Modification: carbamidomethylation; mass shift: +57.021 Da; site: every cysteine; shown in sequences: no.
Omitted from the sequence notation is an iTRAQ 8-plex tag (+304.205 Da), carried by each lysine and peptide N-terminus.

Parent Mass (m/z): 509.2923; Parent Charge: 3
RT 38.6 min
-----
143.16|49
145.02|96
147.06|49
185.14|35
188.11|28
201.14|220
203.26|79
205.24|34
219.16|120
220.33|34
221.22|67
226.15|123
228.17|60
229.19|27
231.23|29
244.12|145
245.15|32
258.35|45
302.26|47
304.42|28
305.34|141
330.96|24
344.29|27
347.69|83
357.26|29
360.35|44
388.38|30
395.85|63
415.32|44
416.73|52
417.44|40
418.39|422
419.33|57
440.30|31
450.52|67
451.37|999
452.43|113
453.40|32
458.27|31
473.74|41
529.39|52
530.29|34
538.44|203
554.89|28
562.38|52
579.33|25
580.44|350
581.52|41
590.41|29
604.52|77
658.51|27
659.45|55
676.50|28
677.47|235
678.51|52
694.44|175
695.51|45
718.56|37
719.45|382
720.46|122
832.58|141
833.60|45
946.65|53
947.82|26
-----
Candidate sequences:
#1 LADDLNEK | secure, 99%
Modifications: only the fixed ones
Elemental formula: C52[13C]14H112N16[15N]2O22
Observed mass: 1524.855 Da
Peak assignments:
-----
143.16|49 = ?
145.02|96 = ?
147.06|49 = ?
185.14|35 = ?
188.11|28 = ?
201.14|220 = ?
203.26|79 = ?
205.24|34 = ?
219.16|120 = ?
220.33|34 = ?
221.22|67 = ?
226.15|123 = y1 2+
228.17|60 = ?
229.19|27 = ?
231.23|29 = ?
244.12|145 = ?
245.15|32 = ?
258.35|45 = ?
302.26|47 = ?
304.42|28 = ?
305.34|141 = ?
330.96|24 = ?
344.29|27 = ?
347.69|83 = y3 2+
357.26|29 = ?
360.35|44 = b4 2+
388.38|30 = ?
395.85|63 = ?
415.32|44 = ?
416.73|52 = ?
417.44|40 = ?
418.39|422 = b1
419.33|57 = b1 iso1
440.30|31 = ?
450.52|67 = ?
451.37|999 = y1
452.43|113 = y1 iso1
453.40|32 = ?
458.27|31 = ?
473.74|41 = ?
529.39|52 = ?
530.29|34 = ?
538.44|203 = b7 2+
554.89|28 = y7 2+
562.38|52 = y2-H2O
579.33|25 = ?
580.44|350 = y2
581.52|41 = y2 iso1
590.41|29 = ?
604.52|77 = b3
658.51|27 = ?
659.45|55 = ?
676.50|28 = y3-H2O
677.47|235 = y3-NH3
678.51|52 = y3-NH3 iso1
694.44|175 = y3
695.51|45 = y3 iso1
718.56|37 = ?
719.45|382 = b4
720.46|122 = b4 iso1
832.58|141 = b5
833.60|45 = b5 iso1
946.65|53 = b6
947.82|26 = b6 iso1
-----

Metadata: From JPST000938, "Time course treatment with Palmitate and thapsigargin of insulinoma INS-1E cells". Species sampled: Rattus rattus. Conditions of this sample: material: INS-1E insulinoma cells; strain: INS-1E. Protein cleavage by trypsin. Instrument used: LTQ Orbitrap Velos. Fragmentation used: CID. Fragment m/z values are accurate only to about 0.5.